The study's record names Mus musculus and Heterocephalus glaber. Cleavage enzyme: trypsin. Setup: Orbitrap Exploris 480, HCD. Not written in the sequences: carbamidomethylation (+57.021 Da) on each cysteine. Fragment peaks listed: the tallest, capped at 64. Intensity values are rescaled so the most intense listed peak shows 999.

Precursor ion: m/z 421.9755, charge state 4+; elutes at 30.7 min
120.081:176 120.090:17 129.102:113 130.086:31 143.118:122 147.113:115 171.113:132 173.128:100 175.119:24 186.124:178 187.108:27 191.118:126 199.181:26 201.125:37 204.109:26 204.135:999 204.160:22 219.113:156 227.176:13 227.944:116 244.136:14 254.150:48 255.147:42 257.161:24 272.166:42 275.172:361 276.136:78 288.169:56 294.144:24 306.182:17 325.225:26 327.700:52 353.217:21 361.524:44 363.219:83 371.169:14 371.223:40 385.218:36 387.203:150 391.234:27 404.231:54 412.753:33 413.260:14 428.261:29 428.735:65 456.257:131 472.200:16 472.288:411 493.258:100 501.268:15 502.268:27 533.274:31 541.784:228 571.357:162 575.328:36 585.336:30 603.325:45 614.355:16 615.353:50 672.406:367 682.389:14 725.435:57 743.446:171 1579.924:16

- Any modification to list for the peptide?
  No modifications to list.

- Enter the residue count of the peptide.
  14 residues.

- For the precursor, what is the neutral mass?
  The expression (m/z − 1.00728) × 4 evaluates to 1683.873 Da.

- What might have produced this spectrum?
  LRDAFPEDRPELAR
Confidence in the match: 99%

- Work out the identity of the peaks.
  120.081 = imm. F | 175.119 = y1 | 361.524 = y9+++ | 371.223 = y6++ | 385.218 = b3 | 428.261 = a4 | 428.735 = y7++ | 456.257 = b4 | 493.258 = y8++ | 533.274 = y9-NH3++ | 541.784 = y9++ | 575.328 = a5 | 585.336 = y5 | 603.325 = b5
Likely co-fragmented peptide: VATVSLPR/2 at m/z 421.76, with 171.113 = b2 | 472.288 = y4 | 571.357 = y5 | 672.406 = y6 | 743.446 = y7